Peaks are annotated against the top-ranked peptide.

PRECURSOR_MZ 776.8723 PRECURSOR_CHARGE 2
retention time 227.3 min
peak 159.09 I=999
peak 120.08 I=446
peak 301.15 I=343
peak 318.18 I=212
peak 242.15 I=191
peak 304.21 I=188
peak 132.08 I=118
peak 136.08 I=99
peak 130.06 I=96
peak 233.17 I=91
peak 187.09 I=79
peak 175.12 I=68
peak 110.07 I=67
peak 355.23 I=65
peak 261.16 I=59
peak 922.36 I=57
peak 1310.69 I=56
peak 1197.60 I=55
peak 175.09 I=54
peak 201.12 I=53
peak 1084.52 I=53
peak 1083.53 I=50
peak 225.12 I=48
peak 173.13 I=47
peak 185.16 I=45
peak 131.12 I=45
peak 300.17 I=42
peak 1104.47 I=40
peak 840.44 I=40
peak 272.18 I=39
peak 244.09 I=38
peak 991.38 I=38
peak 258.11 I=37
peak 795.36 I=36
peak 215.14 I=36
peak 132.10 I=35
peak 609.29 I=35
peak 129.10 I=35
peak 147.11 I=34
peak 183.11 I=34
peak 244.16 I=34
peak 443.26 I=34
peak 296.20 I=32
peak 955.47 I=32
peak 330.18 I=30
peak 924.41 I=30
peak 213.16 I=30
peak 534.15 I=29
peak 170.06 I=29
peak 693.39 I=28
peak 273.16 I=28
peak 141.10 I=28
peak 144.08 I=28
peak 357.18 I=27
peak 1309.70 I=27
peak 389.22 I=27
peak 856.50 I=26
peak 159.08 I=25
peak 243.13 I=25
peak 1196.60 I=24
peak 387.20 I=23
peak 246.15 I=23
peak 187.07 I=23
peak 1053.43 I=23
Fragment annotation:
- y1 +I, 132.10
- y2 +W, 318.18
- b2 +FL, 261.16
- b3 +Q, 389.22
- b7, 922.36
- y2-H2O, 300.17
- b9-H2O, 1104.47
- a2, 233.17
- internal LS-CO, 173.13
- internal LS-H2O, 183.11
- internal LS, 201.12
- internal LQ, 242.15
- internal QD, 244.09
- internal QE, 258.11
- internal LQD, 357.18
- internal SLW, 387.20
- internal DC[Carboxymethyl]QE, 534.15
- imm. F, 120.08
- imm. W, 159.09
Candidates:
#1 FLQDC[Carboxymethyl]QELSLWI, 75%
Measured neutral mass: 1551.730 Da

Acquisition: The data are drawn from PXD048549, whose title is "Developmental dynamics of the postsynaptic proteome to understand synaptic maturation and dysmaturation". The study's record names Callithrix jacchus and Mus musculus. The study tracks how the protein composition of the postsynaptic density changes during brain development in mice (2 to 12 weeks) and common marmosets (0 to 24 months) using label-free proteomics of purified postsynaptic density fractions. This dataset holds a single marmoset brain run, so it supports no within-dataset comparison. Conditions of this sample: health: normal; time: adult; extract: postsynaptic density fraction. The sample was digested using trypsin. Instrument used: Q Exactive HF-X. Fragmentation used: HCD.